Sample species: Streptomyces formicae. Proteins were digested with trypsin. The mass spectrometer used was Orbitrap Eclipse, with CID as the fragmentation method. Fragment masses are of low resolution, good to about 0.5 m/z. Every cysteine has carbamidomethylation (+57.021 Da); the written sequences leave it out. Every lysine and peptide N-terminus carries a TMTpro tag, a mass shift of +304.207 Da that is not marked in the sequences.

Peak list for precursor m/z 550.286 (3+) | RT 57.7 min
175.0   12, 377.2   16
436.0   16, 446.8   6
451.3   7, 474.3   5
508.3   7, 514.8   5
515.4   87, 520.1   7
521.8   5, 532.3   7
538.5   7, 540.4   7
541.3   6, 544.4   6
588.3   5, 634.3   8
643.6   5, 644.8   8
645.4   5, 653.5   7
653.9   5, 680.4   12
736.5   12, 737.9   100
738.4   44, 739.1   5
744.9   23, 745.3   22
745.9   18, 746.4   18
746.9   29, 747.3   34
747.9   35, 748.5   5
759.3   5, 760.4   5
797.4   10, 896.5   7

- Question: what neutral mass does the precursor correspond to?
  Applying (m/z − 1.00728) × 3 yields 1647.836 Da.

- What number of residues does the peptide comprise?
  Its length is 10 residues.

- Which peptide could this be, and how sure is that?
  RYEVYCLADR
Assignment confidence: almost certain
Next best: n/a

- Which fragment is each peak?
  175.0 = y1 | 474.3 = y4 | 634.3 = y5 | 797.4 = y6 | 896.5 = y7 | 377.2 = b3^2 | 508.3 = b5^2 | 588.3 = b6^2 | 644.8 = b7^2 | 680.4 = b8^2 | 737.9 = b9^2 | 736.5 = b3-NH3